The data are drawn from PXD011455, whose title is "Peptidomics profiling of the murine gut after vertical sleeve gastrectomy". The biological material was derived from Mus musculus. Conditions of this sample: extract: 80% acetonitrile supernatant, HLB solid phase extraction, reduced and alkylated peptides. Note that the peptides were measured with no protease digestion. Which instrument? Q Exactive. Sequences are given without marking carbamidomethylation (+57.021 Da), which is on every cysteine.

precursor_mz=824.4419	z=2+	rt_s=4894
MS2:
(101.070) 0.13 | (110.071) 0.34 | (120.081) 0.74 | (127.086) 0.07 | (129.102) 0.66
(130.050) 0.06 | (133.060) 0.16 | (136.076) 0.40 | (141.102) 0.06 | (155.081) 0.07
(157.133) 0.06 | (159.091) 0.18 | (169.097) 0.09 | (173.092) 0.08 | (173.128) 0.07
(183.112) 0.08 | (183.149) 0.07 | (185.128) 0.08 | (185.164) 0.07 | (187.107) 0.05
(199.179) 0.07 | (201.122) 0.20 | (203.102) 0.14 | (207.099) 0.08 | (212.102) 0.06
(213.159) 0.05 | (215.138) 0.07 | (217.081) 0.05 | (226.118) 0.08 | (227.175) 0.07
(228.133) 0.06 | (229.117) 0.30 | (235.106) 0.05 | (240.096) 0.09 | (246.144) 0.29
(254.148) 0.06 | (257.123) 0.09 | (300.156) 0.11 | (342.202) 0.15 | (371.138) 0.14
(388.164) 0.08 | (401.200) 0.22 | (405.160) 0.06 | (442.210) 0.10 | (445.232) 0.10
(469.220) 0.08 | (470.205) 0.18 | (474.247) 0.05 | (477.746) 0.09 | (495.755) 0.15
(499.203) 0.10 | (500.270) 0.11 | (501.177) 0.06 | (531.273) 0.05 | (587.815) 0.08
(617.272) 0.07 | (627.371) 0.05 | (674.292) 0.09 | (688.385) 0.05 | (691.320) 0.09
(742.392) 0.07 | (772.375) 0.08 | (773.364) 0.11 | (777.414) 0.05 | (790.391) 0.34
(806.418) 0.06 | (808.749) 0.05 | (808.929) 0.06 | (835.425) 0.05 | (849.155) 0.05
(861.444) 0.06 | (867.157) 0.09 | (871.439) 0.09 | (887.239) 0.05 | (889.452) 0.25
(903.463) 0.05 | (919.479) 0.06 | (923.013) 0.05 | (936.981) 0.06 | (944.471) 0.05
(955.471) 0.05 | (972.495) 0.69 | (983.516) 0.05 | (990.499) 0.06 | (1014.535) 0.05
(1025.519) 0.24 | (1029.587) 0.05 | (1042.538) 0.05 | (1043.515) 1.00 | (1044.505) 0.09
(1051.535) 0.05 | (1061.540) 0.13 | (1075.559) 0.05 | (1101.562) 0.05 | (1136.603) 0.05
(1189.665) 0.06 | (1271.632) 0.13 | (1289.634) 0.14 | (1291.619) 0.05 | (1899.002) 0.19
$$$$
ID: QQMVFGVVTAIDLLN
Estimated confidence: 99%
Modified residues: none
Formula: C74H122N18O22S
Error: -0.6 ppm
Cleavages seen: 11 of 14
Protein: Cystathionine beta-synthase (Cbs, Q91WT9)
Neutral mass: 1646.869 Da
What each peak is:
  101.070 a1
  120.081 imm(F)
  133.060 y1
  155.081 internal TA-H2O
  157.133 internal AI-CO
  173.092 internal TA
  173.128 internal VT-CO
  183.112 internal VT-H2O
  185.128 internal AI
  199.179 internal LL-CO
  201.122 internal VT
  227.175 internal LL
  228.133 y2-H2O
  229.117 y2-NH3
  240.096 b2-NH3
  246.144 y2
  257.123 b2
  300.156 internal AID
  342.202 y3-NH3
  371.138 b3-NH3
  388.164 b3
  401.200 internal TAID
  469.220 b4-H2O
  470.205 b4-NH3
  474.247 y4
  617.272 b5-NH3
  674.292 b6-NH3
  691.320 b6
  742.392 y7-NH3
  772.375 b7-H2O
  773.364 b7-NH3
  790.391 b7
  871.439 b8-H2O
  889.452 b8
  972.495 b9-H2O
  990.499 b9
  1043.515 b10-H2O
  1044.505 b10-NH3
  1061.540 b10
  1271.632 b12-H2O
  1289.634 b12